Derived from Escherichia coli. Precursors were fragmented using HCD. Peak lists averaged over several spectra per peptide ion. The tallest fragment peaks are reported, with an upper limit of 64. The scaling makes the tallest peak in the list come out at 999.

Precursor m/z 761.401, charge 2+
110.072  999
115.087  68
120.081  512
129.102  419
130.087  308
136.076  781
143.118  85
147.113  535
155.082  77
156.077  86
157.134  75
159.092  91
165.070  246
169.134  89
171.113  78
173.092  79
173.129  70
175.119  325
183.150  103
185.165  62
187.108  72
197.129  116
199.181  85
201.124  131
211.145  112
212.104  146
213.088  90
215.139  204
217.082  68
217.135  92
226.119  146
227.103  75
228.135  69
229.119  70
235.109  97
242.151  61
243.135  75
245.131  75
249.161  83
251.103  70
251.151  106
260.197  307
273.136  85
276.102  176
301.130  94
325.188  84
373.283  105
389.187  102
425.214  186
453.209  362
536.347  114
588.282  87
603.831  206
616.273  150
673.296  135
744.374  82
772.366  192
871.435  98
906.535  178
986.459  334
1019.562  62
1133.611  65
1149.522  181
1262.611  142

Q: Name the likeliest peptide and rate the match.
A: DSLHYGVVDYLIK
Assignment confidence: high, 99%
Not ruled out: none in contention

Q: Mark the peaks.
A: 110.07 immonium H, 129.10 y1-H2O, 130.09 y1-NH3, 136.08 immonium Y, 147.11 y1, 173.13 int(SL-CO), 201.12 int(SL), 251.15 int(LH), 260.20 y2, 273.14 int(HY-CO), 301.13 int(HY), 373.28 y3, 425.21 a4, 453.21 b4, 536.35 y4, 588.28 a5, 603.83 y10++, 616.27 b5, 673.30 b6, 744.37 a7, 772.37 b7, 871.44 b8, 906.54 y8, 986.46 b9, 1149.52 b10, 1262.61 b11

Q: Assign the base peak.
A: You are looking at immonium H at m/z 110.072, which corresponds to the immonium ion of histidine.

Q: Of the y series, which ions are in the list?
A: y1, y2, y3, y4, y8 and y10.